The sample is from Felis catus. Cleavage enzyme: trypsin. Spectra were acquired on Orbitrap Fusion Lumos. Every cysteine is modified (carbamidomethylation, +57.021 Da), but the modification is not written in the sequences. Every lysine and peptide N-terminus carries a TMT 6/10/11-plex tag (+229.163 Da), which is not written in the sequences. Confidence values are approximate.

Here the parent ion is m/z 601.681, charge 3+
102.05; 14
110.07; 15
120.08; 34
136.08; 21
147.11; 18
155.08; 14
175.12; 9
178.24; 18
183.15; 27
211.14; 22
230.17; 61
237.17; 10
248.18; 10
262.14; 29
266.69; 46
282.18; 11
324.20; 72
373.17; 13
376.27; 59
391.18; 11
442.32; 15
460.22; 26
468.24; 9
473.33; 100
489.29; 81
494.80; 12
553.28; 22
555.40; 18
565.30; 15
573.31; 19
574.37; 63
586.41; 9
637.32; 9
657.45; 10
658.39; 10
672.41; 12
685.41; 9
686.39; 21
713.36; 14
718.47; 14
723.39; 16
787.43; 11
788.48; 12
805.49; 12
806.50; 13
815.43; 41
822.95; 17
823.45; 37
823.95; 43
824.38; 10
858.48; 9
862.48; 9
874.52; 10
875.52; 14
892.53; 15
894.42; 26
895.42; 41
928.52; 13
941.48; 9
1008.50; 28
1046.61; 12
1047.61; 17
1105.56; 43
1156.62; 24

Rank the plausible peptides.
1. DDILEILDDRK 0.99

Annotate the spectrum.
mz,ion
102.05,immonium E
230.17,cleaved tag
266.69,y(2)²⁺
324.20,y(3)²⁺
376.27,y(1)
460.22,b(2)
494.80,y(6)²⁺
573.31,b(3)
658.39,a(4)
672.41,y(9)²⁺
686.39,b(4)
787.43,a(5)
815.43,b(5)
858.48,y(5)-NH3
928.52,b(6)
1156.62,b(8)

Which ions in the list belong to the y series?
y1, y2, y3, y6 and y9.

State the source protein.
SH3 domain-containing protein (EPS8, A0ABI7Z1D7), residues 655 to 665.